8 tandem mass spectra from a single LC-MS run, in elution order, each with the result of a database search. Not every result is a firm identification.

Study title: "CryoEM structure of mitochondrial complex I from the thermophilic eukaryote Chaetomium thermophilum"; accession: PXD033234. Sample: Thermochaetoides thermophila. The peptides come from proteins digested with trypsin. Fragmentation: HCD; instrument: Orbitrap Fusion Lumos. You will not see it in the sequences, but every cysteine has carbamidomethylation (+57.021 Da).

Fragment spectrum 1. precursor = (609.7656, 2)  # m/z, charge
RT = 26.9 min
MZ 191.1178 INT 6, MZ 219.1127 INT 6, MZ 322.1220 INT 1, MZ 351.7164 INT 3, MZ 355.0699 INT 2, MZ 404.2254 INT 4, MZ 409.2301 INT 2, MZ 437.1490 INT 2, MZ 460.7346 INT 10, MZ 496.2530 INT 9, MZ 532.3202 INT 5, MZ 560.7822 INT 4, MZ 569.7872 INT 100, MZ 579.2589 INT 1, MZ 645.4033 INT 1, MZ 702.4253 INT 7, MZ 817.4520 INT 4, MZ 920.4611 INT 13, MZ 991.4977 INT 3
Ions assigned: nothing assigned
Interpretation: [Acetyl]-M[Oxidation]PPSMADQQR, 15%; else [Acetyl]-MPPSM[Oxidation]ADQQR, 15%
The fragments leave the site open.
Neutral mass: 1217.517 Da

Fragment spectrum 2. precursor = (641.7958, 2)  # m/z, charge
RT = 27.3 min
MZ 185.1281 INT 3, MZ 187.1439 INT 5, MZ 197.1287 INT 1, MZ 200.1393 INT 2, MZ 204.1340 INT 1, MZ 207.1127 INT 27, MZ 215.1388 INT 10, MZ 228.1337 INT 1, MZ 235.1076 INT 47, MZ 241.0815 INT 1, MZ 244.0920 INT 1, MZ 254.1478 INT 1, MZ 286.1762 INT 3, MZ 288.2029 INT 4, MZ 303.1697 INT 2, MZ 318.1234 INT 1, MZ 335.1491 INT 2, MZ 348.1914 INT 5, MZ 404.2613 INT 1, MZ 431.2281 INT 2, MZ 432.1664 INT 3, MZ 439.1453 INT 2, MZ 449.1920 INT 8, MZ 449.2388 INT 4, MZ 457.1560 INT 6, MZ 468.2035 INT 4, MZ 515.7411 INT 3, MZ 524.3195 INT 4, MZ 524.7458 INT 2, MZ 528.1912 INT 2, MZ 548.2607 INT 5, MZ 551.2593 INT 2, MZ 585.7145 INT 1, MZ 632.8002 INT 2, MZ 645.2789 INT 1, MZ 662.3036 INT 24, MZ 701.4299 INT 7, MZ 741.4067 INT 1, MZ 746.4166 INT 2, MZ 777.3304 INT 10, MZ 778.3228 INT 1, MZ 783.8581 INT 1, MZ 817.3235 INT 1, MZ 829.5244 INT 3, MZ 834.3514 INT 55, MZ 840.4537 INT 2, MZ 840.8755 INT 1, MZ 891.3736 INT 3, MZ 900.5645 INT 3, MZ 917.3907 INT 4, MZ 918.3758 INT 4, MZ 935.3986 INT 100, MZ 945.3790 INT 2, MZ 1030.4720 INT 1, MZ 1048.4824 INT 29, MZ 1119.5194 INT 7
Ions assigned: nothing assigned
Interpretation: no peptide assigned
Neutral mass: 1281.577 Da

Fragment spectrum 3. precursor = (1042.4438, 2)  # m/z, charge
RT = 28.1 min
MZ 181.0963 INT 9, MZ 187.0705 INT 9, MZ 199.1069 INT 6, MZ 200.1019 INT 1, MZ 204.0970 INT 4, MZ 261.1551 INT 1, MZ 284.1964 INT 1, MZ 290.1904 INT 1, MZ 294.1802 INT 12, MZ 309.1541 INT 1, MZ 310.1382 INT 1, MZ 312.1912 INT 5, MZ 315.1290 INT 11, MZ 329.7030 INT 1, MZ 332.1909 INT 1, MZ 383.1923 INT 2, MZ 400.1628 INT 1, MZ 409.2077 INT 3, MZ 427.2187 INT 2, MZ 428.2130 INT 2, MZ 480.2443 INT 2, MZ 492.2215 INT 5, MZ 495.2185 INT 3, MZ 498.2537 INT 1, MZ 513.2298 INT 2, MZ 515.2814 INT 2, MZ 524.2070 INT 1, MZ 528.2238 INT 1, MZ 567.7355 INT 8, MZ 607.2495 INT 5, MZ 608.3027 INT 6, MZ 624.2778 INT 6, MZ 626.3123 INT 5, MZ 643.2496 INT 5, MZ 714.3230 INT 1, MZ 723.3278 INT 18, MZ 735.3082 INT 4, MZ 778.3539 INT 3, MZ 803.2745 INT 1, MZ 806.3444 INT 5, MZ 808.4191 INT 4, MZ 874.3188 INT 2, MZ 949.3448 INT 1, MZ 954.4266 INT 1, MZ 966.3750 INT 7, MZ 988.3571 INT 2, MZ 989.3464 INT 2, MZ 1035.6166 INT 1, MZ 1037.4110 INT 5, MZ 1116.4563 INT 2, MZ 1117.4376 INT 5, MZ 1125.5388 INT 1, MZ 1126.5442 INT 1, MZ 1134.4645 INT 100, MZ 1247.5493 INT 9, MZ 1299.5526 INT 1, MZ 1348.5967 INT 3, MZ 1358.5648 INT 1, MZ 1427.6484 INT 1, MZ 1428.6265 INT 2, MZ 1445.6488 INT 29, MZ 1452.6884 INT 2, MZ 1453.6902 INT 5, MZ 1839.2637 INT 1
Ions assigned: nothing assigned
Interpretation: unassigned
Neutral mass: 2082.873 Da

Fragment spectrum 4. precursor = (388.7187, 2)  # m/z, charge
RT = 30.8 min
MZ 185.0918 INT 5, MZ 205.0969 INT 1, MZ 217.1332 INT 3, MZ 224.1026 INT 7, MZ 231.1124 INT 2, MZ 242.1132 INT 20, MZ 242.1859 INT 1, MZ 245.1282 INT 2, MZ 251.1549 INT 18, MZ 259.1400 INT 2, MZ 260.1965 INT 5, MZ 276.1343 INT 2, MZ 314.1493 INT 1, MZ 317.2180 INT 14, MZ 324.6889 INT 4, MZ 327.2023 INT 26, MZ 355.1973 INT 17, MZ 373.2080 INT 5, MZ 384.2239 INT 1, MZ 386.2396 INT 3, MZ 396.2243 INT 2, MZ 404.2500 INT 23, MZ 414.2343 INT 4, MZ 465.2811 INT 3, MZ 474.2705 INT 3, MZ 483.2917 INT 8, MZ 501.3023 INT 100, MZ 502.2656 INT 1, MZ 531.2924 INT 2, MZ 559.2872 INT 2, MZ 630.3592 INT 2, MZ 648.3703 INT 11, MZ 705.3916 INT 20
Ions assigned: nothing assigned
Interpretation: no peptide assigned
Neutral mass: 775.423 Da

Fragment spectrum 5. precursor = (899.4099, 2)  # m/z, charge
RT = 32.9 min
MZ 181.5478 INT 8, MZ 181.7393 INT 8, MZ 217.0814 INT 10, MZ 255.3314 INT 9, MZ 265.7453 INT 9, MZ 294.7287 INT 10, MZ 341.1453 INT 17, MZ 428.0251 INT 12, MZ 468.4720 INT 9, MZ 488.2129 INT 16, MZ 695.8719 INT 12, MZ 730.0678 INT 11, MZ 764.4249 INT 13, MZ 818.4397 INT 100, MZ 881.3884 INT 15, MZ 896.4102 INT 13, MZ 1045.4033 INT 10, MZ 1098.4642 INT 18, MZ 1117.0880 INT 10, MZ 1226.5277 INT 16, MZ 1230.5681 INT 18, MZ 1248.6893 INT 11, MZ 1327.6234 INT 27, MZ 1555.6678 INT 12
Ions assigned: 896.4102 is y8 | 1098.4642 is y10 | 1226.5277 is y11 | 1555.6678 is y14
Interpretation: LESELQSDSEAGTEFR, 90%
Elemental formula: C74H116N20O32; Precursor error: -0.7 ppm; Neutral mass: 1796.805 Da; Order taken from the database: L1-E2, S3-L5, S7-D8, S9-R16

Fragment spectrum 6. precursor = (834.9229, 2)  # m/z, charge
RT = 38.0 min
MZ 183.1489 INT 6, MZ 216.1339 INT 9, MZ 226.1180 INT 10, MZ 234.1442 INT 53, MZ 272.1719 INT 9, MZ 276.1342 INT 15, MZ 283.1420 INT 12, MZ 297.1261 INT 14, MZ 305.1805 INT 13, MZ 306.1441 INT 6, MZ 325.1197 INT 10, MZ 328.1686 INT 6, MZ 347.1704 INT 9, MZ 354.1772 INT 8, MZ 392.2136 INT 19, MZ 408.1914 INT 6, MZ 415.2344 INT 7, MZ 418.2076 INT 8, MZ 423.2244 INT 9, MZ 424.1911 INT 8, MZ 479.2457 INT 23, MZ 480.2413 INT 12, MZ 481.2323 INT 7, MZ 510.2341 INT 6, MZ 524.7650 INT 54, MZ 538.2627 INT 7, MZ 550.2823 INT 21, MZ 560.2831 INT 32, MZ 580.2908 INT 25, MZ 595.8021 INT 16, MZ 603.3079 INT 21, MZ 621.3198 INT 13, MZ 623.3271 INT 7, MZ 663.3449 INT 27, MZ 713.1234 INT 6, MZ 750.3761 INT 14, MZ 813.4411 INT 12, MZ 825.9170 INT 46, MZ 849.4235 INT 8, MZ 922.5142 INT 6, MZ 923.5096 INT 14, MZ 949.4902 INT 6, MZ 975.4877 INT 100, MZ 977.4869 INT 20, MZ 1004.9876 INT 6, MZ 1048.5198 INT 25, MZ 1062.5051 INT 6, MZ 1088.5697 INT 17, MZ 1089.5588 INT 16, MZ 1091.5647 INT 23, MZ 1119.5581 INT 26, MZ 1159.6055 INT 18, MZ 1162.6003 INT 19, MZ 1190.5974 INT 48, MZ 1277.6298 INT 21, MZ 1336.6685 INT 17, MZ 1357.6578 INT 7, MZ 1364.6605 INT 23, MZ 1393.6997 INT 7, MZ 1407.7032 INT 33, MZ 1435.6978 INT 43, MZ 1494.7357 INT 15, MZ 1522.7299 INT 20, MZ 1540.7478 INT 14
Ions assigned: 276.1342 is b3 | 306.1441 is internal AYA | 347.1704 is b4 | 354.1772 is internal PQQ | 479.2457 is y8-H2O++ | 510.2341 is b5 | 538.2627 is internal PQSPQ | 663.3449 is y5 | 750.3761 is y6 | 825.9170 is parent-H2O++ | 975.4877 is y8 | 1088.5697 is y9 | 1159.6055 is y10 | 1393.6997 is y12 | 1494.7357 is a14 | 1522.7299 is b14
Interpretation: AGFAYALPQSPQQYK, 98%
Elemental formula: C78H113N19O22; Precursor error: +0.3 ppm; Neutral mass: 1667.831 Da; Order taken from the database: A1-F3, P8-Q9, P11-Y14

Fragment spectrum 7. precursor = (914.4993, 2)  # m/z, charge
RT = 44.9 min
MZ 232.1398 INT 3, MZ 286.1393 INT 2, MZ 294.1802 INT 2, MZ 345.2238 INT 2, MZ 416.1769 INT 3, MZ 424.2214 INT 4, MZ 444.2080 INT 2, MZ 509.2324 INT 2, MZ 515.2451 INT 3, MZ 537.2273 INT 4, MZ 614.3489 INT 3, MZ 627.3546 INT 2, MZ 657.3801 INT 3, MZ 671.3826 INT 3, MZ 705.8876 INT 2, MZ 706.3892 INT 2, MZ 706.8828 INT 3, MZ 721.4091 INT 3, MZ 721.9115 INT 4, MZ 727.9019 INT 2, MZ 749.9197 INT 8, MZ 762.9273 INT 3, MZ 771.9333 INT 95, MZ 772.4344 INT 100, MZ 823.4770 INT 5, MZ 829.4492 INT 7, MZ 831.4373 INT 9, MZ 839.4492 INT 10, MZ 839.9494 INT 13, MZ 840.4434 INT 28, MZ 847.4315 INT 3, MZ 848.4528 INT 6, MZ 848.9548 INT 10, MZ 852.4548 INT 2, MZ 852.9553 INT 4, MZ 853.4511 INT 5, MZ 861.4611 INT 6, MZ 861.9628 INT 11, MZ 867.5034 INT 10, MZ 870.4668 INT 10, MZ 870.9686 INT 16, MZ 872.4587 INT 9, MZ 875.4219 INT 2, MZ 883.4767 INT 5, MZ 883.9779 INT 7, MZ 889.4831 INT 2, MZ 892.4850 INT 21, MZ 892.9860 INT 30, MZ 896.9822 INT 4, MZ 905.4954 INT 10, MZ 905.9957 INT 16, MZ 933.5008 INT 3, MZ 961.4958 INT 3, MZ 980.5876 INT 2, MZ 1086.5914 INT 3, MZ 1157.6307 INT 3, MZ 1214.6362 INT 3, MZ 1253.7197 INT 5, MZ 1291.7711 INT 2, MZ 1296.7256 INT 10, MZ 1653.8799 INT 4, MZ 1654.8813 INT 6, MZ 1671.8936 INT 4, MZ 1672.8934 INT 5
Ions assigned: nothing assigned
Interpretation: none found
Neutral mass: 1826.984 Da

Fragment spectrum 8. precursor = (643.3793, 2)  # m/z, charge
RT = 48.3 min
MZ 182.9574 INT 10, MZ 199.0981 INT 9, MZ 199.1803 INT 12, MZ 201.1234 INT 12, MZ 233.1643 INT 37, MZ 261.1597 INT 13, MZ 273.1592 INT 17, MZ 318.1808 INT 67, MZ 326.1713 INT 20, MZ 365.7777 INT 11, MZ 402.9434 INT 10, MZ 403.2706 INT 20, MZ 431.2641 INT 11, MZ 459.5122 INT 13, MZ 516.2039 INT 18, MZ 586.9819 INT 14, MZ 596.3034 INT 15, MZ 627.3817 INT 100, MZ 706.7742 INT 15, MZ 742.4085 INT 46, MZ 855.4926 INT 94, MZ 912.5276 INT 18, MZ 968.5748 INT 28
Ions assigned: nothing assigned
Interpretation: unknown
Neutral mass: 1284.744 Da